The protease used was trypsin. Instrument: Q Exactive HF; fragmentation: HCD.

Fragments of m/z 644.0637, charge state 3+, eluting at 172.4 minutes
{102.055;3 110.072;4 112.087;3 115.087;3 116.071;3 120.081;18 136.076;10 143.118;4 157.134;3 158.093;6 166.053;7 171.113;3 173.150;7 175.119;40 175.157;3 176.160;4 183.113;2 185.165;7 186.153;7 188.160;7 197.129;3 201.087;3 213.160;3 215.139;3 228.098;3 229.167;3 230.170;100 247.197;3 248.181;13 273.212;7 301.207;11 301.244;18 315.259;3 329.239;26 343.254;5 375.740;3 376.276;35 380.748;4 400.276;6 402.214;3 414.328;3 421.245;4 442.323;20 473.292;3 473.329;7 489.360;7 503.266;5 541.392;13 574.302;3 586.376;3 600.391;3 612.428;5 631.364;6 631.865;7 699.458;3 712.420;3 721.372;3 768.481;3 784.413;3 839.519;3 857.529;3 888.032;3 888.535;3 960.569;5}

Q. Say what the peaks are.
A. y1 = 175.119 | y4++ = 380.748 | y6 = 960.569 | b1 = 329.239 | b2 = 442.323 | b3 = 541.392 | b4 = 612.428 | b5 = 699.458 | b7 = 857.529 | y1-NH3 = 158.093 | b6-H2O = 768.481 | b7-H2O = 839.519 | a1 = 301.244 | a2 = 414.328 | IK[+229.1629]D internal = 586.376 | EIK[+229.1629] internal = 600.391 | Imm-E = 102.055 | Imm-R-NH3 = 112.087 | cleaved tag = 230.170

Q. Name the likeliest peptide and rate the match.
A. [+229.1629]-VLVASSALAEIK[+229.1629]DR
Match probability: 0.99
Runners-up: n/a

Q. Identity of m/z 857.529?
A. You are looking at b7 at m/z 857.529, which corresponds to the first 7 residues (VLVASSA), charge 1+.

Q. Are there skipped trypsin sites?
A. After K12; 1 in total.

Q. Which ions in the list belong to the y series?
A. y1, y4 and y6.